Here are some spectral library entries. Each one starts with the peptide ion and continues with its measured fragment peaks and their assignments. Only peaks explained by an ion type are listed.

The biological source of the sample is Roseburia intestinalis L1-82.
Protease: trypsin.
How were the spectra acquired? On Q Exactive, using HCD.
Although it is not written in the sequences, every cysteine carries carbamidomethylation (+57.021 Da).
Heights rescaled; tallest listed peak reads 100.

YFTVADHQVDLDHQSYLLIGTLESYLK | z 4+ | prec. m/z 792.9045
{227.175, 11.1} [int(LL)]
{228.134, 11.3} [int(QV)]
{229.118, 17.7} [int(DL)]
{243.133, 18.3} [int(LE)]
{251.102, 5.7} [int(SY)]
{254.149, 11.8} [int(TVA-H2O)]
{260.196, 26.7} [y2]
{272.160, 5.4} [int(TVA)]
{283.144, 62.5} [a2]
{311.139, 19.4} [b2]
{394.175, 14.4} [b3-H2O]
{412.186, 11.9} [b3]
{423.260, 16.4} [y3]
{503.287, 10.9} [y9-H2O 2+]
{510.292, 30.0} [y4]
{639.334, 31.9} [y5]
{752.418, 21.9} [y6]
{834.379, 9.3} [b7]
{835.384, 14.0} [b14 2+]
{853.461, 16.4} [y7]
{869.891, 19.8} [b15-H2O 2+]
{878.898, 32.4} [b15 2+]
{892.480, 22.5} [y8-H2O]
{910.488, 100.0} [y8]
{951.420, 40.6} [b16-H2O 2+]
{960.430, 41.2} [b16 2+]
{1005.557, 12.3} [y9-H2O]
{1016.974, 51.8} [b17 2+]
{1023.573, 22.5} [y9]
{1061.494, 5.5} [b9]
{1073.505, 19.9} [b18 2+]
Est. probability: 99%